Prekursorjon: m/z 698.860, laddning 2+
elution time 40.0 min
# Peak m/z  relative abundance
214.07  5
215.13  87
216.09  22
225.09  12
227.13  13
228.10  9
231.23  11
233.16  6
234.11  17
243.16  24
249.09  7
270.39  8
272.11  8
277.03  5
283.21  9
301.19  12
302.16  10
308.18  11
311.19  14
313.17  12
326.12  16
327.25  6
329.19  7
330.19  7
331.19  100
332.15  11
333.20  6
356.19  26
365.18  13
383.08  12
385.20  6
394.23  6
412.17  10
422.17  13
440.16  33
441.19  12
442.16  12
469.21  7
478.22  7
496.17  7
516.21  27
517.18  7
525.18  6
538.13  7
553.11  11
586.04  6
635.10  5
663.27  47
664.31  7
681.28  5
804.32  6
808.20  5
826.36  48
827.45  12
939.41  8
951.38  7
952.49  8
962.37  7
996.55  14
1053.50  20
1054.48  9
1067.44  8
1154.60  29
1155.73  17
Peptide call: ELTGGLYFGQPSK - high, 99%
Mods: none
Chemical formula: C64H97N15O20
Matched intensity: 60%
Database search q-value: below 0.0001
Organism: Bacillus subtilis
Precursor neutral mass: 1395.705 Da
Order taken from the database: E1-L2, G9-Q10, S12-K13
Assignments: {"a2": 215.13, "b2-H2O": 225.09, "y2": 234.11, "b2": 243.16, "y3-H2O": 313.17, "b3-H2O": 326.12, "y3": 331.19, "b4-H2O": 383.08, "b5-H2O": 440.16, "y4-NH3": 442.16, "y5": 516.21, "y5 M+1": 517.18, "y6": 663.27, "y6 M+1": 664.31, "y7": 826.36, "y7 M+1": 827.45, "y8": 939.41, "y9": 996.55, "y10": 1053.50, "y10 M+1": 1054.48, "y11": 1154.60, "y11 M+1": 1155.73}

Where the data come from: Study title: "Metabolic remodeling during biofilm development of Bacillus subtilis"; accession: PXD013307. Sample origin: Bacillus subtilis subsp. subtilis NCIB 3610 = ATCC 6051 = DSM 10. Digestion protease: trypsin. Fragmentation mode: HCD. Fragment m/z values are accurate only to about 0.5.